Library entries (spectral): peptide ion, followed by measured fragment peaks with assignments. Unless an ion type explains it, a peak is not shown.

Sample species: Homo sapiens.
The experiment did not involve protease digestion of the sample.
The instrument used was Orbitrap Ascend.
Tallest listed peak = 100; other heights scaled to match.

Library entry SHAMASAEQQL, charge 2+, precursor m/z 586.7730
- 110.07 = 8 [immonium H]
- 225.10 = 29 [b2+]
- 242.15 = 35 [y2-H2O+]
- 243.13 = 32 [y2-NH3+]
- 260.16 = 21 [y2+]
- 296.14 = 26 [b3+]
- 370.21 = 9 [y3-H2O+]
- 393.17 = 27 [b8++]
- 427.18 = 14 [b4+]
- 457.19 = 19 [b9++]
- 498.21 = 31 [b5+]
- 521.23 = 22 [b10++]
- 567.24 = 18 [b6-H2O+]
- 638.27 = 46 [b7-H2O+]
- 656.28 = 52 [b7+]
- 767.32 = 16 [b8-H2O+]
- 785.32 = 100 [b8+]
- 913.39 = 35 [b9+]
- 1041.44 = 13 [b10+]
How sure: confident

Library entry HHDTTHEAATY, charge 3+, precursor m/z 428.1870
- 110.07 = 16 [immonium H]
- 136.08 = 30 [immonium Y]
- 182.08 = 22 [y1+]
- 275.13 = 10 [b2+]
- 365.16 = 14 [b6++]
- 500.72 = 15 [b9++]
- 929.39 = 100 [b8+]
How sure: confident

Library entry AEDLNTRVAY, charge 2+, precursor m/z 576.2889
- 136.08 = 12 [immonium Y]
- 173.09 = 32 [a2+]
- 182.08 = 19 [y1+]
- 201.09 = 19 [b2+]
- 227.07 = 3 [internal-ED-H2O]
- 245.08 = 2 [internal-ED]
- 253.12 = 8 [y2+]
- 316.11 = 29 [b3+]
- 400.70 = 3 [b7++]
- 508.29 = 6 [y4+]
- 609.34 = 20 [y5+]
- 705.37 = 3 [y6-H2O+]
- 706.36 = 3 [y6-NH3+]
- 723.38 = 61 [y6+]
- 800.39 = 18 [b7+]
- 836.46 = 31 [y7+]
- 871.46 = 8 [a8+]
- 881.44 = 2 [b8-H2O+]
- 899.46 = 15 [b8+]
- 933.48 = 5 [y8-H2O+]
- 934.46 = 7 [y8-NH3+]
- 942.50 = 4 [a9+]
- 951.49 = 100 [y8+]
- 953.47 = 3 [b9-NH3+]
- 970.50 = 23 [b9+]
- 1062.53 = 2 [y9-H2O+]
- 1080.52 = 2 [y9+]
How sure: confident